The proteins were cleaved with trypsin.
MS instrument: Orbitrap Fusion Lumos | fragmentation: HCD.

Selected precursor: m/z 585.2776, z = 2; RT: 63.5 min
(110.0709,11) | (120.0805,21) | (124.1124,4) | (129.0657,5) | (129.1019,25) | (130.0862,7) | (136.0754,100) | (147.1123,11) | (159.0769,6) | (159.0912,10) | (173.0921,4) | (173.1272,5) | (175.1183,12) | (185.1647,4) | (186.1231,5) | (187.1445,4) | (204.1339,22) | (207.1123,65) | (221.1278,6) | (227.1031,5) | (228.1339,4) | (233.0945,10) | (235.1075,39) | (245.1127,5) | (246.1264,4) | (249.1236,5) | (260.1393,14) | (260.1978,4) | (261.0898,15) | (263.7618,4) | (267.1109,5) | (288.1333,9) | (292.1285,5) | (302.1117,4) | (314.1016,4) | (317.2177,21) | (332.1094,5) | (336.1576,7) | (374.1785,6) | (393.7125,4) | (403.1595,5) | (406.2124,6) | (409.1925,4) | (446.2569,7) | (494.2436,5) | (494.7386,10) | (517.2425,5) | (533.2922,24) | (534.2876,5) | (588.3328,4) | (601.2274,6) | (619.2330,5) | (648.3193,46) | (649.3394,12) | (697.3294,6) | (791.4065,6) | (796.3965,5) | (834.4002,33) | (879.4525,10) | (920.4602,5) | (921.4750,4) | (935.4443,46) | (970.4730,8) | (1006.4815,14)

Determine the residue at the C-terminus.
It is lysine (K).

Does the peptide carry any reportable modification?
No, none to report.

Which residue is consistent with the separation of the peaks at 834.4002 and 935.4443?
The residue matching the gap of 101.0441 is threonine (T), residue mass 101.0477.

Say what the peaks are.
mz,ion
129.1019,y1-H2O
130.0862,y1-NH3
136.0754,immonium Y
147.1123,y1
159.0912,immonium W
173.0921,internal AT
186.1231,y2-H2O
204.1339,y2
207.1123,a2
235.1075,b2
260.1393,internal TW-CO
288.1333,internal TW
302.1117,internal WD
317.2177,y3
332.1094,internal DSE
336.1576,b3
403.1595,internal TWD
409.1925,y7-NH3^2+
446.2569,y4
494.7386,y9-H2O^2+
533.2922,y5
648.3193,y6
834.4002,y7
935.4443,y8
1006.4815,y9

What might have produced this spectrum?
1) YATWDSELGK, 0.99

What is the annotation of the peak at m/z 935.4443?
Ion y8 is the peak at m/z 935.4443: the last 8 residues (TWDSELGK), charge 1+.